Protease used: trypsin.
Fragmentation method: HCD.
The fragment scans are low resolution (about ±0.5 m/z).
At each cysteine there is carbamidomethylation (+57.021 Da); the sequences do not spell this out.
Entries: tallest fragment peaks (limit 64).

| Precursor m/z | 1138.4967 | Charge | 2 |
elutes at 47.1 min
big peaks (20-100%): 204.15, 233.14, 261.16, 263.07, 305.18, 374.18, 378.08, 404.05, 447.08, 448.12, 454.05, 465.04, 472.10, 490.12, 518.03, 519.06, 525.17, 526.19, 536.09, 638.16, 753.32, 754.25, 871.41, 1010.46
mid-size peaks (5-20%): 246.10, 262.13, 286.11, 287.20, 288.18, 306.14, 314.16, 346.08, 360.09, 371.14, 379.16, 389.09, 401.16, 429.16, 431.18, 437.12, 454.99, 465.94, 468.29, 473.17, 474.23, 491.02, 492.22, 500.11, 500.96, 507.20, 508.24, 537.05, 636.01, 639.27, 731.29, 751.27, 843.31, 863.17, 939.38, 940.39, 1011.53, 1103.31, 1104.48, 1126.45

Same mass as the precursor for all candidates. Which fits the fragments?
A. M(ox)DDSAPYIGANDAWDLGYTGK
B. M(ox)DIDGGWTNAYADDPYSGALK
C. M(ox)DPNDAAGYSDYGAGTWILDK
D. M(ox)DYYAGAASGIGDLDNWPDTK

A, M(ox)DDSAPYIGANDAWDLGYTGK. Ion matches (b and y): 13 for A, 5 for B, 5 for C and 2 for D.

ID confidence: 0.99
Explained peaks:
y_2	204.15
b_2	263.07
y_3	305.18
b_3-H2O	360.09
b_3	378.08
b_3 isotope	379.16
a_4	437.12
b_4-H2O	447.08
b_4	465.04
b_4 isotope	465.94
y_4	468.29
y_5-H2O	507.20
y_5-NH3	508.24
b_5-H2O	518.03
y_5	525.17
y_5 isotope	526.19
b_5	536.09
b_5 isotope	537.05
y_6	638.16
y_6 isotope	639.27
y_7	753.32
y_7 isotope	754.25
y_8	939.38
y_9	1010.46
y_9 isotope	1011.53